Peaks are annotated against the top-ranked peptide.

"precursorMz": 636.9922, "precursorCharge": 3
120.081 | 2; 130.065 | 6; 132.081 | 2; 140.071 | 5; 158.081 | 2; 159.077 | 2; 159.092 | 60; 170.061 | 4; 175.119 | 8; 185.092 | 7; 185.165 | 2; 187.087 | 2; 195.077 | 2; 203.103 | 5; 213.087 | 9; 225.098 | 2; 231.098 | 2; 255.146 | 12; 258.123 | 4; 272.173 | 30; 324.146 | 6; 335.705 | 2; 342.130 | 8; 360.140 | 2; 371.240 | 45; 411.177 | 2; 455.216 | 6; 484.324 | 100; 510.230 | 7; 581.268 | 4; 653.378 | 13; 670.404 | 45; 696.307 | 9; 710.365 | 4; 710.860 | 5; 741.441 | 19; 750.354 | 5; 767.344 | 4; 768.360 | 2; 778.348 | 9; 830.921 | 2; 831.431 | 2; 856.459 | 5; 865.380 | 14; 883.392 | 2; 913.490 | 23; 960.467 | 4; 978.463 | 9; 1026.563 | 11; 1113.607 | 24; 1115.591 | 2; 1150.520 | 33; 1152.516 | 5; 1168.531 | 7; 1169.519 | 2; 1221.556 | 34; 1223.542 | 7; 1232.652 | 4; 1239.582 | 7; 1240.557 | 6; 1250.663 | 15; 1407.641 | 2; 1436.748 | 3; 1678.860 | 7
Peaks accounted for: Imm-W at 159.09, y1+ at 175.12, a2+ at 203.10, b2-H2O+ at 213.09, int(HS) at 225.10, b2+ at 231.10, y2-NH3+ at 255.15, int(AW) at 258.12, y2+ at 272.17, int(WH) at 324.15, y5++ at 335.71, b3-H2O+ at 342.13, b3+ at 360.14, y3+ at 371.24, int(WHS) at 411.18, b4-H2O+ at 455.22, y4+ at 484.32, y5-NH3+ at 653.38, y5+ at 670.40, y12-NH3++ at 710.37, y12-NH3++ isotope at 710.86, y6+ at 741.44, b6-H2O+ at 778.35, y14-NH3++ at 831.43, b7-H2O+ at 865.38, b7+ at 883.39, y8+ at 913.49, b8-H2O+ at 978.46, y10+ at 1113.61, b10-H2O+ at 1150.52, b10+ at 1168.53, b11-H2O+ at 1221.56, y11-H2O+ at 1232.65, y11+ at 1250.66, b12-H2O+ at 1407.64, y12+ at 1436.75, y14+ at 1678.86
Likeliest peptide: ETELWHSLGDAWLVPR
Posterior probability: 0.99
Close rivals: none close
Formula: C88H129N23O25; Error: +0.9 ppm; Share of listed intensity explained: 83%; Source protein: Epidermal growth factor receptor kinase substrate 8-like protein 1 isoform X1 (LOC113496029, A0A7E5VRH4); Protein's organism: Trichoplusia ni; Observed mass: 1907.955 Da; Order taken from the database: E1-T2, G9-D10

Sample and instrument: Species in the dataset: Spodoptera frugiperda and Trichoplusia ni. Sample conditions: strain: High Five; material: cells; extract: tryptic peptides, high pH reversed-phase prefractionated; method: MaxQuant Andromeda peak list, HCD FTMS. The digest was prepared with trypsin. Processing: isotope clusters collapsed and converted to charge 1; other peaks left as measured.